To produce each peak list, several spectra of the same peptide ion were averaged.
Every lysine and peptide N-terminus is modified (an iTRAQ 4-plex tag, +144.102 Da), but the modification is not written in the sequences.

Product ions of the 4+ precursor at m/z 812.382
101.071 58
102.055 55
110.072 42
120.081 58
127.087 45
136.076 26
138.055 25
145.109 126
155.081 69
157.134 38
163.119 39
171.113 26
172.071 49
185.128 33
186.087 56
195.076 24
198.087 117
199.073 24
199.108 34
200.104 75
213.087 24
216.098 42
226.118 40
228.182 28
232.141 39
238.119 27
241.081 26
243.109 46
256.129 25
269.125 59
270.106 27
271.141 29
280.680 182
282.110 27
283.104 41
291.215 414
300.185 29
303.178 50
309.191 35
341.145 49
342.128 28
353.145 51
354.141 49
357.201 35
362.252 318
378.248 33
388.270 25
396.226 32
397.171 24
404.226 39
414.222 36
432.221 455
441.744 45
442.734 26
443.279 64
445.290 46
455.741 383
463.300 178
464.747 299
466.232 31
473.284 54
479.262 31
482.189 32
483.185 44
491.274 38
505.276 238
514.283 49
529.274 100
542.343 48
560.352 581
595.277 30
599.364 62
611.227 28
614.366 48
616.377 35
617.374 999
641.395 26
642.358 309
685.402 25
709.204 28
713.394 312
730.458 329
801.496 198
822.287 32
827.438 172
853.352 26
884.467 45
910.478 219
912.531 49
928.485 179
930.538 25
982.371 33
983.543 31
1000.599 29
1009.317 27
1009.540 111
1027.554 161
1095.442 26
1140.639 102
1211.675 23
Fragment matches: [(291.215, "y1 +K"), (362.252, "y2 +A"), (463.300, "y3 +T"), (560.352, "y4 +P"), (280.680, "y4++"), (617.374, "y5 +G"), (309.191, "y5++"), (730.458, "y6 +L"), (801.496, "y7 +A"), (1000.599, "y9 +AQ"), (232.141, "b1 +S"), (303.178, "b2 +A"), (432.221, "b3 +E"), (529.274, "b4 +P"), (642.358, "b5 +L"), (713.394, "b6 +A"), (827.438, "b7 +N"), (928.485, "b8 +T"), (1027.554, "b9 +V"), (1140.639, "b10 +L"), (1211.675, "b11 +A"), (445.290, "y3-H2O"), (542.343, "y4-H2O"), (599.364, "y5-H2O"), (300.185, "y5-H2O++"), (912.531, "y8-NH3"), (910.478, "b8-H2O"), (1009.540, "b9-H2O"), (404.226, "a3"), (614.366, "a5"), (685.402, "a6"), (127.087, "int. GP-CO"), (155.081, "int. GP"), (157.134, "int. LA-CO"), (171.113, "int. LG"), (172.071, "int. GN"), (185.128, "int. LA"), (186.087, "int. AN"), (198.087, "int. NT-H2O"), (199.108, "int. PT"), (200.104, "int. AQ"), (216.098, "int. NT"), (238.119, "int. GPT-H2O"), (243.109, "int. GNA"), (256.129, "int. GPT"), (271.141, "int. AQA"), (396.226, "int. PLAN"), (101.071, "immonium Q"), (102.055, "immonium E"), (145.109, "tag ion")]
Ranked matches:
  SAEPLANTVLAS[Phospho]ET[Phospho]EEEGNAQALGPTAK [99%]
Taxon: Mus musculus; Order not fixed by the main ion series: S12-N19, A20-Q21

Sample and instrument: The sample analysed here came from Mus musculus. Fragmentation technique: HCD.